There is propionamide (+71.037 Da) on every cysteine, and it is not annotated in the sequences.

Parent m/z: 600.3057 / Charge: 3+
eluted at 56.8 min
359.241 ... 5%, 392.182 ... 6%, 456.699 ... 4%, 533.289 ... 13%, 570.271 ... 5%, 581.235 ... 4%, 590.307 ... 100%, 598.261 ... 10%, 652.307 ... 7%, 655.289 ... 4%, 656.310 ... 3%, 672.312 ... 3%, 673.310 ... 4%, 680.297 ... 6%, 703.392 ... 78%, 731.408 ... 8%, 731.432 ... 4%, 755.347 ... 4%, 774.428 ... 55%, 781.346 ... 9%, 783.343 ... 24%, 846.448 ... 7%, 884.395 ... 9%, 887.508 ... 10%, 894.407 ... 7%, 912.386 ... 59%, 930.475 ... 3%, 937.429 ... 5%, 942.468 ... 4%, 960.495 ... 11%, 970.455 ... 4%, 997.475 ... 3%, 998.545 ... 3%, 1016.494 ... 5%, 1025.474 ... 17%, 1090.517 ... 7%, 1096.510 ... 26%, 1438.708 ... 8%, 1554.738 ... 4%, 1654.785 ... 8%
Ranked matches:
#1 MTVHEGQELALGCLAR 0.99
Elemental formula: C75H127N23O24S2
Calculated monoisotopic mass: 1797.8866 Da
Precursor mass error: +4.8 ppm
Intensity explained: 79%
Backbone bonds with an ion: 9 of 15
Protein match: Immunoglobulin superfamily member 8 (IGSF8, Q969P0)
Residues: 174-189
Observed mass: 1797.895 Da
Fragment matches:
m/z 359.24: y3
m/z 392.18: b7^2
m/z 456.70: b8^2
m/z 533.29: y4
m/z 570.27: a5
m/z 590.31: y5
m/z 598.26: b5
m/z 655.29: b6
m/z 703.39: y6
m/z 755.35: a7
m/z 774.43: y7
m/z 783.34: b7
m/z 884.40: a8
m/z 887.51: y8
m/z 912.39: b8
m/z 997.48: a9
m/z 998.55: y9-H2O
m/z 1025.47: b9
m/z 1096.51: b10

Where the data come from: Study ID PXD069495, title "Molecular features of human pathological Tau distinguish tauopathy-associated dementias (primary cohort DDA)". Organism: Homo sapiens. Sample details: material: cerebral cortex; clinical group: Alzheimer disease; extract: sarkosyl-insoluble fraction. Digestion was done with trypsin. Acquisition instrument: timsTOF Pro.